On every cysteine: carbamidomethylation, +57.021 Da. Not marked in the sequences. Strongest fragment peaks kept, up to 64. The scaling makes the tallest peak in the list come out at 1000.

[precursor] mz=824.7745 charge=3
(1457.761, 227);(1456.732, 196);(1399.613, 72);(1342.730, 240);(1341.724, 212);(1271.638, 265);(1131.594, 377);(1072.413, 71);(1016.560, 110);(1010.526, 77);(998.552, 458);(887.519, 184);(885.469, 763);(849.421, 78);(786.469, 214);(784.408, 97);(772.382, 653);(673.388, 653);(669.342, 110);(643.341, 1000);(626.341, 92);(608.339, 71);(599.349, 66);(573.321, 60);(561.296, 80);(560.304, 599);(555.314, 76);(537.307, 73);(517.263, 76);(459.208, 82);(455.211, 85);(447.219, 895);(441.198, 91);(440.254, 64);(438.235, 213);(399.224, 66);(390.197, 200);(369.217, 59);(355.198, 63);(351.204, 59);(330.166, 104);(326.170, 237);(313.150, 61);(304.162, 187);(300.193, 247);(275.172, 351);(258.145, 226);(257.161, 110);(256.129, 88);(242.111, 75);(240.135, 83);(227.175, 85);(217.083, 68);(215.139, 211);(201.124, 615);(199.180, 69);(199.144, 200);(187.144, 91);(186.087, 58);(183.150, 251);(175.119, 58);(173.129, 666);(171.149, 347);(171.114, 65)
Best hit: SLVSSVAGTTIDPIDETILIGDQK, 0.99
Modified residues: none
Chemical formula: C107H182N26O40
Calculated monoisotopic mass: 2471.3007 Da
Error: +0.4 ppm
Explained intensity: 63%
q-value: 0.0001
From protein: GTPase Der (der, O25505)
Protein positions: 222-245
Taxon: Helicobacter pylori
Stretches of unproven order: S1-L2, S4-V6, A7-I11, P13-I14, D15-E16, Q23-K24
Assignments:
(1457.761, 227) = none;(1456.732, 196) = none;(1399.613, 72) = none;(1342.730, 240) = b14 iso1;(1341.724, 212) = b14;(1271.638, 265) = none;(1131.594, 377) = b12;(1072.413, 71) = none;(1016.560, 110) = b11;(1010.526, 77) = none;(998.552, 458) = b11-H2O;(887.519, 184) = y8;(885.469, 763) = b10-H2O;(849.421, 78) = none;(786.469, 214) = y7;(784.408, 97) = none;(772.382, 653) = none;(673.388, 653) = y6;(669.342, 110) = internal PIDETI;(643.341, 1000) = none;(626.341, 92) = none;(608.339, 71) = none;(599.349, 66) = none;(573.321, 60) = b6;(561.296, 80) = none;(560.304, 599) = y5;(555.314, 76) = b6-H2O;(537.307, 73) = none;(517.263, 76) = none;(459.208, 82) = internal IDET;(455.211, 85) = internal PIDE;(447.219, 895) = y4;(441.198, 91) = internal DPID;(440.254, 64) = none;(438.235, 213) = none;(399.224, 66) = internal LIGD;(390.197, 200) = y3;(369.217, 59) = b4-H2O;(355.198, 63) = none;(351.204, 59) = none;(330.166, 104) = internal TID;(326.170, 237) = internal IDP;(313.150, 61) = none;(304.162, 187) = none;(300.193, 247) = b3;(275.172, 351) = y2;(258.145, 226) = y2-NH3;(257.161, 110) = y2-H2O;(256.129, 88) = none;(242.111, 75) = none;(240.135, 83) = none;(227.175, 85) = internal IL;(217.083, 68) = none;(215.139, 211) = internal TI;(201.124, 615) = b2;(199.180, 69) = internal IL-CO;(199.144, 200) = none;(187.144, 91) = internal TI-CO;(186.087, 58) = none;(183.150, 251) = none;(175.119, 58) = none;(173.129, 666) = a2;(171.149, 347) = none;(171.114, 65) = internal VA

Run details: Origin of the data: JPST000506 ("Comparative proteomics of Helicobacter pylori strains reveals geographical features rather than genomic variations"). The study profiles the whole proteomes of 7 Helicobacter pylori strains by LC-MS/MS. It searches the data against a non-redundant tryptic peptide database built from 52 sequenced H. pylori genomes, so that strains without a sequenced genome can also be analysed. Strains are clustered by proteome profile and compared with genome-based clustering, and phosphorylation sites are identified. Recorded for this sample: organism: Helicobacter pylori. Digested with trypsin.